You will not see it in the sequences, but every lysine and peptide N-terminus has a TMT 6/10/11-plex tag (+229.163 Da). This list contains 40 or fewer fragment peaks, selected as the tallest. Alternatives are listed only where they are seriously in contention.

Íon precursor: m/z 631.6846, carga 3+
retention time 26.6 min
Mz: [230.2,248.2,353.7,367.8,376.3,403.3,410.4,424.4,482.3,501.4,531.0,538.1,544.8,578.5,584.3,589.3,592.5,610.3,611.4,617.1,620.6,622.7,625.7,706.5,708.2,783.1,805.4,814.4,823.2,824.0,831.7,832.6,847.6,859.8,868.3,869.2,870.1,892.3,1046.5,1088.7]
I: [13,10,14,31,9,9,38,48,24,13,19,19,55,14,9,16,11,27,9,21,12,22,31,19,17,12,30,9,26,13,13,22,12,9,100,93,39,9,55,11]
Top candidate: FKIPGSPPESM(diox)GR, very likely
Modified residues: dioxidation on M11; Elemental formula: C78[13C]8H139N19[15N]2O24S; Monoisotopic mass: 1892.0232 Da; Mass error: +4.6 ppm; Backbone bonds with an ion: 7 of 12; Residues the ladder does not order: F1-K2, P4-G5, P8-E9, S10-M11, G12-R13
Ions assigned: {"y4": 482.3, "y6": 708.2, "y7": 805.4, "y7++": 403.3, "y8": 892.3, "y10": 1046.5, "b2++": 367.8, "b3": 847.6, "b3++": 424.4, "b5++": 501.4, "b6": 1088.7, "b6++": 544.8, "b11++": 831.7, "b9++ or a2": 706.5, "prec-H2O+++": 625.7}

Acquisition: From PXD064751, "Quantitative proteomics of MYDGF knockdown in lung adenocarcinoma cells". Taxonomy: Homo sapiens. Proteins were proteolysed with trypsin. MS instrument: Orbitrap Fusion Lumos | fragmentation: CID. Fragment tolerance: 0.5 m/z.